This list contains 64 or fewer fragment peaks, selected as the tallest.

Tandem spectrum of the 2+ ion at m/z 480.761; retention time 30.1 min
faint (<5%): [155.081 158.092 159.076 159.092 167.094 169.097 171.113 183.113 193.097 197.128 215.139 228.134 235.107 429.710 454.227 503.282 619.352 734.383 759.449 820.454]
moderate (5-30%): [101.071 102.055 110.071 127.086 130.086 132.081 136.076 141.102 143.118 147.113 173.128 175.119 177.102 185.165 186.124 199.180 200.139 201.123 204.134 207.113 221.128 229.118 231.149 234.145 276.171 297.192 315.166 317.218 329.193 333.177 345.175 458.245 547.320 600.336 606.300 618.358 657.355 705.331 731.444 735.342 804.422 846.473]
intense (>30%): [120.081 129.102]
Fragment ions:
- imm E, 102.055
- imm F, 120.081
- internal-GP-CO, 127.086
- a1, 129.102
- y1-NH3, 130.086
- internal-GI-CO, 143.118
- y1, 147.113
- internal-GP, 155.081
- internal-GI, 171.113
- y2-H2O, 186.124
- y2, 204.134
- a2, 276.171
- y3-H2O, 315.166
- y3, 333.177
- internal-PGIEG, 454.227
- y5, 503.282
- y6, 600.336
- y7, 657.355
- y8, 804.422
Peptide matches: {"[Carbamidomethyl]-VFGPGIEGK": "90%"}
Chemical formula: C44H69N11O13
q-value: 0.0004
Organism: Equus caballus
Observed mass: 959.507 Da
Residues whose order the peaks leave open: G5-I6

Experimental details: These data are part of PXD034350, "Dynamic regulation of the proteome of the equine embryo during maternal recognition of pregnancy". Sampled organism(s): Equus caballus. Proteins were proteolysed with trypsin. The spectra come from Q Exactive HF, and fragmentation was by HCD.